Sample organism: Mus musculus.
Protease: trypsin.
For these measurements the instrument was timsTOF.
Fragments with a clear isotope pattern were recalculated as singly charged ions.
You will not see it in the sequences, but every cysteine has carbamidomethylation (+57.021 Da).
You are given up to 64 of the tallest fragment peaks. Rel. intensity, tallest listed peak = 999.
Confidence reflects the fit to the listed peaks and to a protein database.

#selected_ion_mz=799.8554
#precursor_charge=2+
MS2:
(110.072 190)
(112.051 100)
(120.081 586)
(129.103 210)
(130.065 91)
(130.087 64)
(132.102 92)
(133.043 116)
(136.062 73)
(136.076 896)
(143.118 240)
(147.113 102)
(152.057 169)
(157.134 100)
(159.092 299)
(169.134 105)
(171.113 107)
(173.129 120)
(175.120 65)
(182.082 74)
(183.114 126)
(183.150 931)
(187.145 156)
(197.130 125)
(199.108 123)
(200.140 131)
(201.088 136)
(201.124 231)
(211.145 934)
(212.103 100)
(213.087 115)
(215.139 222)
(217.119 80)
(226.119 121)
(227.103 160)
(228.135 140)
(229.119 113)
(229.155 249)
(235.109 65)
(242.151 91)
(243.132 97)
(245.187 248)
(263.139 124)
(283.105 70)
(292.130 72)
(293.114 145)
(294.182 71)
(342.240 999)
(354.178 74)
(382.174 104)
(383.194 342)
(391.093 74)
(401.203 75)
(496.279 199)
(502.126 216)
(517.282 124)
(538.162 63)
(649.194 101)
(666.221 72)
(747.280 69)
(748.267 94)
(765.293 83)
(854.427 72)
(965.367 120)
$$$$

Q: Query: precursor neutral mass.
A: 1597.696 Da, calculated as (m/z − 1.00728) × 2.

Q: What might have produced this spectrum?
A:
* QCDDFVAEYEPLL (confident)

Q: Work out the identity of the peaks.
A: 342.240 y3, 136.076 Y immonium, 120.081 F immonium, 245.187 y2, 502.126 b4-NH3, 965.367 b8, 133.043 C(cam) immonium, 649.194 b5-NH3, 748.267 b6-NH3, 132.102 y1, 765.293 b6, 391.093 int CDD, 666.221 b5, 747.280 b6-H2O, 538.162 int CDDF